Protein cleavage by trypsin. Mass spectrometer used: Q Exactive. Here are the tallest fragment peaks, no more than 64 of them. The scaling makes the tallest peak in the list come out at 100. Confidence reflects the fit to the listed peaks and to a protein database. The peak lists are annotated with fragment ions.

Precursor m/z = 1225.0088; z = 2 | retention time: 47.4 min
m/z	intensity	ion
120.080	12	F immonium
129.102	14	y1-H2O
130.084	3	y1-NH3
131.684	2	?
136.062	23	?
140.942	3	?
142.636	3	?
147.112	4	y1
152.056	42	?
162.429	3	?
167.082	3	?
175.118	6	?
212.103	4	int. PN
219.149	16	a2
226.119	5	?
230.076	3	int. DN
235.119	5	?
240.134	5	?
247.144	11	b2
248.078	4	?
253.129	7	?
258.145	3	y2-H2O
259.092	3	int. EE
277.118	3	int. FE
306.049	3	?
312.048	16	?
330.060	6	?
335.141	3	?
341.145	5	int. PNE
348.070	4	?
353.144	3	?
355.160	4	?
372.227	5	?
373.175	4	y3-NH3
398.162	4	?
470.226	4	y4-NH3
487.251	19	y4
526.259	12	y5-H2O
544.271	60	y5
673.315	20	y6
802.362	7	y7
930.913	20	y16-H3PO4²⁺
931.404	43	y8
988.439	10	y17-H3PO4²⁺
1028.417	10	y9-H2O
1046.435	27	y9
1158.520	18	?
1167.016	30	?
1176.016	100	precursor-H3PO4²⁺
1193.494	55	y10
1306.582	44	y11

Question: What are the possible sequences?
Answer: VFEDNS[Phospho]NEKLFDEEEGPNEK
Confidence: firm, 99%
Other contenders: n/a

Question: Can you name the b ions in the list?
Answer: b2.